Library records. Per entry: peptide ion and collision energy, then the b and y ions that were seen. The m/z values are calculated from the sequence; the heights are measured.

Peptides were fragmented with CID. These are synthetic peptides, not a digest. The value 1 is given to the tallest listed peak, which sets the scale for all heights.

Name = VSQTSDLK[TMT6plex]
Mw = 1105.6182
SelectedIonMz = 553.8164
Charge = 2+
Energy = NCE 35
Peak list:
315.17 / 0.030 b(3) | 346.21 / 0.010 y(4) 2+ | 376.28 / 1.000 y(1) | 416.21 / 0.200 b(4)
460.77 / 0.550 y(6) 2+ | 489.36 / 0.400 y(2) | 503.25 / 0.160 b(5) | 504.28 / 0.260 y(7) 2+
604.39 / 0.450 y(3) | 618.27 / 0.210 b(6) | 691.42 / 0.380 y(4) | 731.36 / 0.350 b(7)
792.47 / 0.370 y(5) | 920.53 / 0.020 y(6)

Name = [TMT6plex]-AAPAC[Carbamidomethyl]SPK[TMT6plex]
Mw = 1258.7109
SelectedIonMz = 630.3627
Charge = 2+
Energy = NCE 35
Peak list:
301.21 / 0.380 b(1) | 372.24 / 0.470 b(2) | 376.28 / 0.100 y(1) | 444.74 / 0.030 y(6) 2+
469.30 / 0.030 b(3) | 473.33 / 0.370 y(2) | 480.26 / 0.080 y(7) 2+ | 540.33 / 0.080 b(4)
560.36 / 0.130 y(3) | 700.36 / 0.100 b(5) | 720.39 / 0.120 y(4) | 787.40 / 0.140 b(6)
791.43 / 0.060 y(5) | 884.45 / 0.010 b(7) | 888.48 / 1.000 y(6) | 959.52 / 0.220 y(7)

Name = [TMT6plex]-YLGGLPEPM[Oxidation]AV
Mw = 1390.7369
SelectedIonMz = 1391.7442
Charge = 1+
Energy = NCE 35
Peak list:
393.23 / 0.020 b(1) | 433.21 / 0.040 y(4) | 506.32 / 0.080 b(2) | 563.34 / 0.090 b(3)
620.36 / 0.290 b(4) | 659.31 / 0.180 y(6) | 733.44 / 0.900 b(5) | 772.39 / 0.030 y(7)
829.41 / 0.020 y(8) | 830.50 / 0.030 b(6) | 886.43 / 0.060 y(9) | 959.54 / 1.000 b(7)
999.52 / 0.070 y(10) | 1056.59 / 0.010 b(8) | 1203.63 / 0.070 b(9) | 1274.67 / 0.240 b(10)

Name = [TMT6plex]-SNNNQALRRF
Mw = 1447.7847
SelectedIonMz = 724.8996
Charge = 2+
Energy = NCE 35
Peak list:
322.19 / 0.020 y(2) | 431.25 / 0.010 b(2) | 545.29 / 0.020 b(3) | 564.31 / 0.060 b(8) 2+
591.37 / 0.010 y(4) | 642.36 / 1.000 b(9) 2+ | 659.33 / 0.030 b(4) | 662.41 / 0.010 y(5)
787.39 / 0.020 b(5) | 858.43 / 0.030 b(6) | 904.51 / 0.010 y(7) | 971.51 / 0.030 b(7)
1127.61 / 0.060 b(8)

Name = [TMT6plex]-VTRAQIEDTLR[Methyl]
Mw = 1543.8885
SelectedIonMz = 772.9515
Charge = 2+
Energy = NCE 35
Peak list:
302.22 / 0.070 y(2) | 324.17 / 0.030 y(5) 2+ | 329.24 / 0.040 b(1) | 380.71 / 0.010 y(6) 2+
393.25 / 0.010 b(5) 2+ | 403.27 / 0.540 y(3) | 430.29 / 0.040 b(2) | 449.79 / 0.010 b(6) 2+
514.31 / 0.020 b(7) 2+ | 518.29 / 0.170 y(4) | 558.31 / 0.010 y(9) 2+ | 571.82 / 0.280 b(8) 2+
586.39 / 0.040 b(3) | 608.84 / 0.050 y(10) 2+ | 622.35 / 0.140 b(9) 2+ | 647.34 / 0.030 y(5)
657.42 / 0.060 b(4) | 678.89 / 0.160 b(10) 2+ | 760.42 / 0.050 y(6) | 785.48 / 0.030 b(5)
888.48 / 0.020 y(7) | 898.57 / 0.050 b(6) | 959.52 / 0.130 y(8) | 1027.61 / 0.190 b(7)
1115.62 / 0.010 y(9) | 1142.64 / 1.000 b(8) | 1216.66 / 0.010 y(10) | 1243.68 / 0.060 b(9)
1356.77 / 0.200 b(10)

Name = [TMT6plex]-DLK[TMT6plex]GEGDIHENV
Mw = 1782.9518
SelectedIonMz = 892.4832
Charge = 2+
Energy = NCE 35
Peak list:
345.20 / 0.100 b(1) | 458.28 / 0.010 b(2) | 498.23 / 0.090 y(4) | 529.82 / 0.010 b(6) 2+
587.33 / 0.560 b(7) 2+ | 611.31 / 0.130 y(5) | 643.87 / 0.100 b(8) 2+ | 712.40 / 0.430 b(9) 2+
720.39 / 0.050 y(11) 2+ | 776.92 / 0.710 b(10) 2+ | 783.36 / 0.050 y(7) | 815.54 / 0.130 b(3)
833.94 / 1.000 b(11) 2+ | 872.56 / 0.030 b(4) | 969.43 / 0.050 y(9) | 1001.60 / 0.160 b(5)
1058.62 / 0.020 b(6) | 1173.65 / 0.640 b(7) | 1286.74 / 0.200 b(8) | 1326.69 / 0.020 y(10)
1423.79 / 0.010 b(9) | 1439.77 / 0.090 y(11)

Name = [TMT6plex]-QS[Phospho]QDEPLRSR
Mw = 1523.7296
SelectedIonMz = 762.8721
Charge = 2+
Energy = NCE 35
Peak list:
262.15 / 0.080 y(2) | 314.70 / 0.040 y(5) 2+ | 358.23 / 0.220 b(1) | 379.22 / 0.030 y(6) 2+
418.25 / 0.060 y(3) | 436.73 / 0.030 y(7) 2+ | 500.76 / 0.050 y(8) 2+ | 525.23 / 0.190 b(2)
531.34 / 0.050 y(4) | 584.26 / 0.050 y(9) 2+ | 628.39 / 1.000 y(5) | 632.30 / 0.090 b(8) 2+
653.29 / 0.140 b(3) | 675.82 / 0.190 b(9) 2+ | 768.31 / 0.140 b(4) | 872.46 / 0.160 y(7)
897.36 / 0.340 b(5) | 994.41 / 0.020 b(6) | 1000.52 / 0.140 y(8) | 1167.52 / 0.050 y(9)
1263.59 / 0.040 b(8) | 1350.63 / 0.060 b(9)

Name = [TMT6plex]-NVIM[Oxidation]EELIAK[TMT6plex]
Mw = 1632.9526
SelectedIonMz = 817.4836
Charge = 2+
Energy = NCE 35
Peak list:
344.21 / 0.490 b(1) | 376.28 / 0.630 y(1) | 443.28 / 0.790 b(2) | 447.31 / 1.000 y(2)
539.80 / 0.030 y(7) 2+ | 556.37 / 0.830 b(3) | 560.40 / 0.530 y(3) | 596.35 / 0.010 y(8) 2+
673.48 / 0.580 y(4) | 703.40 / 0.180 b(4) | 802.52 / 0.340 y(5) | 832.44 / 0.170 b(5)
931.57 / 0.430 y(6) | 961.49 / 0.360 b(6) | 1074.57 / 0.350 b(7) | 1078.60 / 0.290 y(7)
1187.65 / 0.490 b(8) | 1191.69 / 0.320 y(8) | 1258.69 / 0.300 b(9) | 1290.75 / 0.120 y(9)

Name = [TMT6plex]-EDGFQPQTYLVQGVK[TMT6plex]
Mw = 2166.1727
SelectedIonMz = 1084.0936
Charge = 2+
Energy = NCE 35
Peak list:
359.21 / 0.070 b(1) | 376.28 / 0.170 y(1) | 474.24 / 0.400 b(2) | 475.34 / 0.090 y(2)
531.26 / 0.110 b(3) | 532.37 / 0.210 y(3) | 660.42 / 0.240 y(4) | 678.33 / 0.240 b(4)
681.40 / 0.010 y(10) 2+ | 759.49 / 0.200 y(5) | 806.39 / 0.950 b(5) | 872.58 / 0.190 y(6)
903.44 / 0.030 b(6) | 1031.50 / 0.130 b(7) | 1035.64 / 0.190 y(7) | 1132.55 / 0.070 b(8)
1136.69 / 0.120 y(8) | 1264.75 / 0.040 y(9) | 1295.61 / 0.120 b(9) | 1361.80 / 1.000 y(10)
1408.69 / 0.180 b(10) | 1489.86 / 0.110 y(11) | 1507.76 / 0.200 b(11) | 1635.82 / 0.110 b(12)
1636.93 / 0.070 y(12) | 1692.84 / 0.050 b(13) | 1693.95 / 0.280 y(13) | 1791.91 / 0.110 b(14)
1808.97 / 0.050 y(14)